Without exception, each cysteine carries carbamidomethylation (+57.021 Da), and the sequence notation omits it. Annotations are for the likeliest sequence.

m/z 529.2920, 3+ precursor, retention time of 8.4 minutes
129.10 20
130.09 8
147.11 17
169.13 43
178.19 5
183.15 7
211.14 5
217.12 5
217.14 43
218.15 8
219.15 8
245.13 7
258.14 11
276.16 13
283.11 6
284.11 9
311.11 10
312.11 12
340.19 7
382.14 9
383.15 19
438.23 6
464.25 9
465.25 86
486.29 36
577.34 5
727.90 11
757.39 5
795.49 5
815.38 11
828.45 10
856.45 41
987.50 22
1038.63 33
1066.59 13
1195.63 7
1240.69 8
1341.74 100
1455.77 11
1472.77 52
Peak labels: 147.11 is y1; 276.16 is y2; 486.29 is y4; 795.49 is y7; 1038.63 is y9; 1240.69 is y11; 1341.74 is y12; 1472.77 is y13; 245.13 is b2; 129.10 is y1-H2O; 130.09 is y1-NH3; 258.14 is y2-H2O; 217.14 is a2; 183.15 is int PI-CO; 211.14 is int PI; 340.19 is int PLE
Call: IMTSDSRPIVPLEK
Probability correct: 99%
Runners-up: -
PTMs: none; Formula: C69H120N18O22S; Calculated mass: 1584.8545 Da; Precursor mass error: -0.2 ppm; Intensity explained: 50%; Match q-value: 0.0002; Order not shown by the fragments: S4-D5, S6-R7, P8-V10, P11-L12

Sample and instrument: Proteins were proteolysed with trypsin. MS/MS acquired on Orbitrap Fusion Lumos.